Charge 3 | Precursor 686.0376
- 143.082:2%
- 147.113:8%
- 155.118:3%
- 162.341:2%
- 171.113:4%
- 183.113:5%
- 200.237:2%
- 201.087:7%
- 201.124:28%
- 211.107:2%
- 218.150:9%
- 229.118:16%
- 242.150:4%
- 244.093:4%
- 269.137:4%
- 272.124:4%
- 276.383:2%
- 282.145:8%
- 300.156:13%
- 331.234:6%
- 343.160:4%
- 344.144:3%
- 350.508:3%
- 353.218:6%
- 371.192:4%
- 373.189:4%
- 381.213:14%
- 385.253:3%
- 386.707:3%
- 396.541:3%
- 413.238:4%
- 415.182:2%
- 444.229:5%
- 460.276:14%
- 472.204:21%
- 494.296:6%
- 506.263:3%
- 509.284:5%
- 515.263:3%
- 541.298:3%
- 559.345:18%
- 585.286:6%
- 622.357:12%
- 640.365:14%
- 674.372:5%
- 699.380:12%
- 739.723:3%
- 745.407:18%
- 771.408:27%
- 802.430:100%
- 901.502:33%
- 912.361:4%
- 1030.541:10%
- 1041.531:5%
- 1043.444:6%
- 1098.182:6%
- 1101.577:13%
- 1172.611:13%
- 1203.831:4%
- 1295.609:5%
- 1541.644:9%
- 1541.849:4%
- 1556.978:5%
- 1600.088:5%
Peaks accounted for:
147.113: y1
218.150: y2
331.234: y3
460.276: y4
559.345: y5
674.372: y6
745.407: y7
802.430: y8
901.502: y9
1030.541: y10
1101.577: y11
1172.611: y12
229.118: b2
300.156: b3
640.365: b7
771.408: b8
211.107: b2-H2O
282.145: b3-H2O
381.213: b4-H2O
494.296: b5-H2O
622.357: b7-H2O
201.124: a2
143.082: AA internal
171.113: VA internal
201.087: AE internal
242.150: LAG internal
244.093: GAD internal
272.124: AAE internal
343.160: VGAD internal
344.144: DVE internal
371.192: AAEV internal
373.189: LAGM internal
413.238: VEIA internal
415.182: ADVE internal
Rank 1: EVAVLAGMIAAEVGADVEIAK (prob. 0.99)
Chemical formula: C90H154N22O30S | Error: -0.6 ppm | Explained intensity: 74% | Bond coverage: 16 of 20 | Protein: Ribonuclease Y (rny, A0A0B7GVG2) | Position in protein: 333-353 | Measured neutral mass: 2055.091 Da | Residues the ladder does not order: E1-V2, V4-G7

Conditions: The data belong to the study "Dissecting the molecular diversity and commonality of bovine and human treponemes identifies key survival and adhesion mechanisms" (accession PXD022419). Sample conditions: organism: Treponema phagedenis; material: cell pellet. The digestion used trypsin. Analysis was carried out on Q Exactive.